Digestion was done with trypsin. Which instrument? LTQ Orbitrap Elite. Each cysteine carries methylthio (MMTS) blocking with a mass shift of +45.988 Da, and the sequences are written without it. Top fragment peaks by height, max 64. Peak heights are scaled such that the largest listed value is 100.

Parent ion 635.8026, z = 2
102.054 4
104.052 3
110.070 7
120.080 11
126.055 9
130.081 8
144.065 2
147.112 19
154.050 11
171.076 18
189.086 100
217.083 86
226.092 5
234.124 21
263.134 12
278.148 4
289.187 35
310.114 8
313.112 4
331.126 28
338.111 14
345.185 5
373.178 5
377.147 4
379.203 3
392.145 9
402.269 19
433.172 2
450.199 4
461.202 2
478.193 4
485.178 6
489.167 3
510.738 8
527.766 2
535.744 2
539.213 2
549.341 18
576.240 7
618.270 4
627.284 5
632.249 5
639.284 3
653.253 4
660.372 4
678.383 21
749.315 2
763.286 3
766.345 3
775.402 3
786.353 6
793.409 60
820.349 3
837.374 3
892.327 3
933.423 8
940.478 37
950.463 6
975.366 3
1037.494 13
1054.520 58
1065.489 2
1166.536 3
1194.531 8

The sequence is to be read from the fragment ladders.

In neutral form, the 2+ precursor at m/z 635.8026 has a mass of 1269.591 Da.

y ladder from the C-terminus, baseline water + proton = 19.018:
y1 147.112: +128.094 = K
y3 289.187: +142.075 = perhaps A + A
y4 402.269: +113.082 = L/I
y5 549.341: +147.072 = F
y6 678.383: +129.042 = E
y7 793.409: +115.026 = D
y8 940.478: +147.069 = F
y9 1054.520: +114.042 = N
Mass difference, last y ion to MH+: 216.08 = tentatively D + T, or E + S, order unknown

b ions read from the N-terminal end; the starting point is a proton (1.007):
b2 217.083: +216.076 = tentatively D + T, or E + S, order unknown
b3 331.126: +114.043 = N
b4 478.193: +147.067 = F

Combined: <gap 216.076>NFDEFL<gap 142.075>K. These steps give only the mass of each gap. I and L are not distinguished.

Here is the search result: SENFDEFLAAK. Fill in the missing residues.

SE accounts for the 216.076 gap (calc. 216.075).
AA accounts for the 142.075 gap (calc. 142.074).
The peptide's calculated mass is 1269.588 Da.

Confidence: very high, 99%
Peak identities:
mz,ion
102.054,imm. E
120.080,imm. F
147.112,y1
189.086,a2
217.083,b2
289.187,y3
313.112,b3-H2O
331.126,b3
377.147,internal NFD
392.145,internal FDE
402.269,y4
450.199,a4
478.193,b4
527.766,y9 2+
539.213,internal FDEF
549.341,y5
627.284,parent-NH3 2+
660.372,y6-H2O
678.383,y6
775.402,y7-H2O
793.409,y7
940.478,y8
1037.494,y9-NH3
1054.520,y9
1166.536,y10-NH3